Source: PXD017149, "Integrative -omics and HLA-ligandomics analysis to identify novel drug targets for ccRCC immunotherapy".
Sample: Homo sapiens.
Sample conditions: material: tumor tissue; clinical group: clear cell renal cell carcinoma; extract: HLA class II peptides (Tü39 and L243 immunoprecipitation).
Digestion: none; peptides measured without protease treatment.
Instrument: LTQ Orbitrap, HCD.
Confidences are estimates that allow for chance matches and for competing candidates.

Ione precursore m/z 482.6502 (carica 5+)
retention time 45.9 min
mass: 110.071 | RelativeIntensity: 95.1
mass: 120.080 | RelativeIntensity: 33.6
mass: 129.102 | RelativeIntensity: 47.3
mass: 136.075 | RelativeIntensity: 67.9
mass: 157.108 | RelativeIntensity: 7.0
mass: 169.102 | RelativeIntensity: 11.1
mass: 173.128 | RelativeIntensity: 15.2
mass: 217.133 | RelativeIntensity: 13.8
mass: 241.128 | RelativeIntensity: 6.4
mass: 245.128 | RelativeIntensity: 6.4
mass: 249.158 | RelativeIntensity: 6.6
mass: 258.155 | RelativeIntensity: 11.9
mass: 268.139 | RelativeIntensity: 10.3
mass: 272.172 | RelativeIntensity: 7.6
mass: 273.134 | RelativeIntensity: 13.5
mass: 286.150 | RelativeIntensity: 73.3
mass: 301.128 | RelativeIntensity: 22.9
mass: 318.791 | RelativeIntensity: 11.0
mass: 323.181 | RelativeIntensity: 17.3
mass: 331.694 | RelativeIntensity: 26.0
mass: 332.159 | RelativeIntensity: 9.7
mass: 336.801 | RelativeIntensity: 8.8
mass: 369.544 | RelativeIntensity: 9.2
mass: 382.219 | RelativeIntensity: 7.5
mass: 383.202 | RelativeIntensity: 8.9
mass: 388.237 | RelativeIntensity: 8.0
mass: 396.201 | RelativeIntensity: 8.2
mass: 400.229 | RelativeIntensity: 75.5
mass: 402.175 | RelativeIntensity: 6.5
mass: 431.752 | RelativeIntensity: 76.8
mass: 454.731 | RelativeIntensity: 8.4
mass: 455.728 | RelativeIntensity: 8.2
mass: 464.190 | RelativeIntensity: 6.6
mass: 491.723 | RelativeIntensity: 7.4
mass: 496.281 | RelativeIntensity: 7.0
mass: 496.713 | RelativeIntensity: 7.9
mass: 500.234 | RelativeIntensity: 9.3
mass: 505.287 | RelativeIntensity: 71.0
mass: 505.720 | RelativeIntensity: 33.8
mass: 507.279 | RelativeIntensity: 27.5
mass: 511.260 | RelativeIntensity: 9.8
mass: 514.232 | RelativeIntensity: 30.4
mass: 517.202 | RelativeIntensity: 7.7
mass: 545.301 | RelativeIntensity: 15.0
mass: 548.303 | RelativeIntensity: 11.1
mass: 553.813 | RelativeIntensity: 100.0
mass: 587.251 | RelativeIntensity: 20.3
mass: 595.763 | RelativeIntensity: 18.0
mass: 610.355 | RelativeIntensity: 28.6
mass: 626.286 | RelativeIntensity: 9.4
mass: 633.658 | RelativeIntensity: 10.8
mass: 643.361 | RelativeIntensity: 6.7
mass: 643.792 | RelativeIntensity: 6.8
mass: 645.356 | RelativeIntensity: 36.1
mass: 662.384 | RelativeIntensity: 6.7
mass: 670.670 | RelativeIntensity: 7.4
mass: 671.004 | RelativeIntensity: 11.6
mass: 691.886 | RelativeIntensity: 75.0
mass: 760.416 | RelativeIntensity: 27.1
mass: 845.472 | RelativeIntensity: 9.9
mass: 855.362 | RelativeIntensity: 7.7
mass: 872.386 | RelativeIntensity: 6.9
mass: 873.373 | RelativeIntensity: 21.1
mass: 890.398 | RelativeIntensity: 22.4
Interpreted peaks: 110.071: imm H; 120.080: imm F; 136.075: imm Y; 217.133: internal PF-CO; 245.128: internal PF; 258.155: a2; 268.139: b2-H2O; 272.172: y2; 273.134: internal YH-CO; 286.150: b2; 301.128: internal YH; 323.181: y5-NH3++; 331.694: y5++; 332.159: internal PFS; 369.544: y9+++; 383.202: b3; 388.237: y6++; 402.175: internal TYH; 431.752: y7++; 464.190: internal YHY; 496.281: y8-H2O++; 505.287: y8++; 505.720: b8-NH3++; 507.279: y12+++; 511.260: b4; 514.232: b8++; 517.202: internal DTYH; 545.301: y9-NH3++; 548.303: y4-NH3; 553.813: y9++; 587.251: b9-NH3++; 595.763: b9++; 610.355: y10++; 626.286: b5; 633.658: y15+++; 643.792: b10-NH3++; 645.356: y5-NH3; 662.384: y5; 691.886: y11++; 760.416: y12++; 845.472: y7-NH3; 872.386: b7-H2O; 873.373: b7-NH3; 890.398: b7
Candidates:
- REPQDTYHYLPFSLPHRRP - 99%
Mods: none | Calculated mass: 2408.2138 Da | Bonds covered: 13 of 18 | Protein: Clusterin (CLU, P10909) | Protein positions: 198-216 | Organism: Homo sapiens | Precursor neutral mass: 2408.215 Da | Order not shown by the fragments: R1-E2, T6-Y7, P15-R17, R18-P19